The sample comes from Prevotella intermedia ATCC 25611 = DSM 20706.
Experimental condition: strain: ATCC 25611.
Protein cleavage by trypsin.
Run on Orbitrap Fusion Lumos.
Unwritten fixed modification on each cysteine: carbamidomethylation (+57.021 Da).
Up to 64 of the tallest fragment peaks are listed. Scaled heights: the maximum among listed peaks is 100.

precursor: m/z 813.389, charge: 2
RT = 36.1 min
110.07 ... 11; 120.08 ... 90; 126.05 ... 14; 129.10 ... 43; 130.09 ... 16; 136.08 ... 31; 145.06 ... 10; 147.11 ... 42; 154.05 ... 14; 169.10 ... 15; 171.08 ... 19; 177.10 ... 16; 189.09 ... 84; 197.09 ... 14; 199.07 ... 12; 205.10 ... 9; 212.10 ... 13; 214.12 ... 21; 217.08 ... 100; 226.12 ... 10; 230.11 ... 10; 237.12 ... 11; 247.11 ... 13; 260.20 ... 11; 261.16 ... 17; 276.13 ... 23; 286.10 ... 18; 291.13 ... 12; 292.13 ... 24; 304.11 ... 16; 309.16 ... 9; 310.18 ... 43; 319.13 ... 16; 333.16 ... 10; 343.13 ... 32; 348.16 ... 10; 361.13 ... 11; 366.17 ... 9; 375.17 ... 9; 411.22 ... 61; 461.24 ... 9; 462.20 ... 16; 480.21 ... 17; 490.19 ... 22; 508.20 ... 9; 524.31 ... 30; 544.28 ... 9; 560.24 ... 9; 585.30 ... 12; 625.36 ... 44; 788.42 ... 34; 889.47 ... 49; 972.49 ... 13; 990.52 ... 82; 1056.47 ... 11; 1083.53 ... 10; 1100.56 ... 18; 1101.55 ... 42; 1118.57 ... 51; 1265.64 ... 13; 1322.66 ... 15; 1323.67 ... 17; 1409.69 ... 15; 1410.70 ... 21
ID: SESGFQTTYTLTYK (0.99)
PTMs: none
Chemical formula: C73H108N16O26
Theoretical neutral mass: 1624.7621 Da
Cleavages seen: 12 of 13
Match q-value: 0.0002
Neutral mass: 1624.763 Da
Peptide ends: one end was not made by the enzyme
Marked peaks: 217.08 = b2, 120.08 = imm F, 189.09 = a2, 990.52 = y8, 411.22 = y3, 1118.57 = y9, 889.47 = y7, 625.36 = y5, 310.18 = y2, 129.10 = y1-H2O, 1101.55 = y9-NH3, 147.11 = y1, 788.42 = y6, 343.13 = b4-H2O, 136.08 = imm Y, 524.31 = y4, 292.13 = int SGF, 276.13 = int FQ, 490.19 = b5-H2O, 1410.70 = y12 isotope, 1100.56 = y9-H2O, 286.10 = b3-H2O, 480.21 = a5, 1323.67 = y11 isotope, 304.11 = b3, 177.10 = int GF-CO, 130.09 = y1-NH3, 1409.69 = y12, 1322.66 = y11, 212.10 = int QT-H2O, 1265.64 = y10, 199.07 = b2-H2O, 361.13 = b4, 348.16 = int TTY-H2O, 333.16 = int GFQ, 230.11 = int QT, 145.06 = int SG, 205.10 = int GF, 366.17 = int TTY, 508.20 = b5